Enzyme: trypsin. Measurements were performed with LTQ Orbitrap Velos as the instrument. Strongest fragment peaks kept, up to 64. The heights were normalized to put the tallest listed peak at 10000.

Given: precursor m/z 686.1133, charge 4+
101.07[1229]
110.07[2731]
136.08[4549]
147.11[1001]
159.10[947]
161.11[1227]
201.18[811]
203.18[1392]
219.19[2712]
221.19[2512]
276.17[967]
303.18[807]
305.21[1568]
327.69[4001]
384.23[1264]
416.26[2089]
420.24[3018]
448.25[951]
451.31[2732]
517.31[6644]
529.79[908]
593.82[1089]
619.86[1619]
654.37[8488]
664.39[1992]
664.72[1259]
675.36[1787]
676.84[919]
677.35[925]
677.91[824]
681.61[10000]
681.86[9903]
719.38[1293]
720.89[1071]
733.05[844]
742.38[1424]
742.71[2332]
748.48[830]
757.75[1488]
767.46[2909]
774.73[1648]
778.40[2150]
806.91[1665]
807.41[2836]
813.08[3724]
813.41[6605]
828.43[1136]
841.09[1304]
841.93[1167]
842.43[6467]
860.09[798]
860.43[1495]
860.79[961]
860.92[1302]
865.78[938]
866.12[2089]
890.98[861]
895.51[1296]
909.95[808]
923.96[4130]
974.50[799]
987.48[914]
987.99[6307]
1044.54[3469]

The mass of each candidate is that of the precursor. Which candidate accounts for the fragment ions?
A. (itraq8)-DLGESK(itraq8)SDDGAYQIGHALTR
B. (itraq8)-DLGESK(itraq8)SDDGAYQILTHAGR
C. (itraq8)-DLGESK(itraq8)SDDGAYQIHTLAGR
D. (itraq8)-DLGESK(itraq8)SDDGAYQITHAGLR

Option C.

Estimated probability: 99%
Peaks accounted for:
303.18 y(3)
416.26 y(4)
517.31 y(5)
654.37 y(6)
327.69 y(6)^2+
767.46 y(7)
384.23 y(7)^2+
895.51 y(8)
448.25 y(8)^2+
529.79 y(9)^2+
593.82 y(11)^2+
774.73 y(19)^3+
420.24 b(1)
719.38 b(4)
619.86 b(6)^2+
720.89 b(8)^2+
778.40 b(9)^2+
806.91 b(10)^2+
842.43 b(11)^2+
923.96 b(12)^2+
987.99 b(13)^2+
1044.54 b(14)^2+
742.38 b(15)^3+
681.61 p-H2O^4+
681.86 p-NH3^4+
101.07 imm(Q)
110.07 imm(H)
136.08 imm(Y)
742.71 b(15)^3+ M+1
807.41 b(10)^2+ M+1